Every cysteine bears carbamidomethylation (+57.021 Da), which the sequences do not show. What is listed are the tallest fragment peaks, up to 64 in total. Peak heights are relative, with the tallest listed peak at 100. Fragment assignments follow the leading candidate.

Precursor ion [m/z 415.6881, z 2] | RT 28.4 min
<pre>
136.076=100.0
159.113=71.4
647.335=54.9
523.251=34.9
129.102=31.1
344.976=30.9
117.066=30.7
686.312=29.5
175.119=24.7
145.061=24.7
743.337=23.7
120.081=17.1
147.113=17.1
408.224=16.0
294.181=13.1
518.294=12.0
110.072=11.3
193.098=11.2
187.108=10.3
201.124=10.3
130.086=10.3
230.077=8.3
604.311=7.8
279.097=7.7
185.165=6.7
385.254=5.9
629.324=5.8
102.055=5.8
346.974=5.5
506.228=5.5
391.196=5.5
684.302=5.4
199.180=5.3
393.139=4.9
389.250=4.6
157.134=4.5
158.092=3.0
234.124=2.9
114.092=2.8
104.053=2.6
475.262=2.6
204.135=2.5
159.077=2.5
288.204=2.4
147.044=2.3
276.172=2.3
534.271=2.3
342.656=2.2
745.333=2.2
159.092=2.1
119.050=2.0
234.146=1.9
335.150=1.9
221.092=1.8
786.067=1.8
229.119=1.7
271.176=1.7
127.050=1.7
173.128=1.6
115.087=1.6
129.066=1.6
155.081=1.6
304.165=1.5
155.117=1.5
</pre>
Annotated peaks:
y1 +K	147.113
y2 +F	294.181
y3 +N	408.224
y4 +D	523.251
y5 +Y	686.312
y6 +G	743.337
b2 +SG	145.061
y1-H2O	129.102
y1-NH3	130.086
y2-H2O	276.172
y3-NH3	391.196
y4-NH3	506.228
y5-NH3(2+)	335.150
b2-H2O	127.050
a2	117.066
GY-CO internal	193.098
GY internal	221.092
DN internal	230.077
YD internal	279.097
YDN internal	393.139
imm(F)	120.081
imm(Y)	136.076
Possible identities:
1) SGYDNFK (0.99)
Mods: none
Theoretical neutral mass: 829.3606 Da
Share of listed intensity explained: 54%
Measured neutral mass: 829.362 Da
Residues the ladder does not order: none

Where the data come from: For digestion, trypsin was used. Precursors were fragmented using HCD; instrument: Q Exactive HF.